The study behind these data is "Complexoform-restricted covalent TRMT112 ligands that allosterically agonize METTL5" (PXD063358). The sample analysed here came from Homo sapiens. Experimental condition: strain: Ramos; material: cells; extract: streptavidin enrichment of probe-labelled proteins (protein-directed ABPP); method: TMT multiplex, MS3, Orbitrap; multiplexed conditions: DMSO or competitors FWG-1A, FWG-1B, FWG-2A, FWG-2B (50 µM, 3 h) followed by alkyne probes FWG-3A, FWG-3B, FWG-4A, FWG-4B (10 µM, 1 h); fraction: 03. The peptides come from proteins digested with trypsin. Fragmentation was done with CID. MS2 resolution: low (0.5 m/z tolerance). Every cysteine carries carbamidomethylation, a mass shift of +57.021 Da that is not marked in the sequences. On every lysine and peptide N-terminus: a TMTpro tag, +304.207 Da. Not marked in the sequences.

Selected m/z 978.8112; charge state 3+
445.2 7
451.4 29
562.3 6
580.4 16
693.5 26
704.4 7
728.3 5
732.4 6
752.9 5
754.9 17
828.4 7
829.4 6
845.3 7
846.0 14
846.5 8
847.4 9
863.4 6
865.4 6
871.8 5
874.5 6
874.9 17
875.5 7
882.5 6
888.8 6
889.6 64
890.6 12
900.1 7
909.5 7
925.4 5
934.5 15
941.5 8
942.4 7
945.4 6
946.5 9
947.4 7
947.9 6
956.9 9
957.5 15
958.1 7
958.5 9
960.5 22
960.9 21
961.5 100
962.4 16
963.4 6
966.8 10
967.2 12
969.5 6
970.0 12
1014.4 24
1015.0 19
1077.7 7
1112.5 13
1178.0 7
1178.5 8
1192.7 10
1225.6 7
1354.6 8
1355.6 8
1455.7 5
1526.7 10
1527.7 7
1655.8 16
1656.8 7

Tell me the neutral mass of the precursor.
That works out to 2933.412 Da: (m/z − 1.00728) × 3.

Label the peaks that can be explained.
| m/z | ion |
|---|---|
| 451.4 | y_1 +K |
| 580.4 | y_2 +E |
| 693.5 | y_3 +L |
| 889.6 | y_5 +PV |
| 445.2 | y_5++ |
| 1077.7 | y_7 +TS |
| 1192.7 | y_8 +D |
| 882.5 | b_6 |
| 1225.6 | b_9 +VDE |
| 1354.6 | b_10 +E |
| 1455.7 | b_11 +T |
| 728.3 | b_11++ |
| 1526.7 | b_12 +A |
| 1655.8 | b_13 +E |
| 828.4 | b_13++ |
| 871.8 | b_14++ +S |
| 1178.0 | b_20++ |
| 562.3 | y_2-H2O |
| 846.5 | y_13-H2O++ |
| 865.4 | b_6-NH3 |
| 754.9 | b_12-H2O++ |
| 1014.4 | b_17-H2O++ |
| 1112.5 | b_19-H2O++ |
| 890.6 | y_5 isotope |
| 1355.6 | b_10 isotope |
| 1527.7 | b_12 isotope |
| 1656.8 | b_13 isotope |

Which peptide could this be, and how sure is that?
  SSSNDSVDEETAESDTSPVLEK, probability 99%

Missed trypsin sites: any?
No missed cleavages.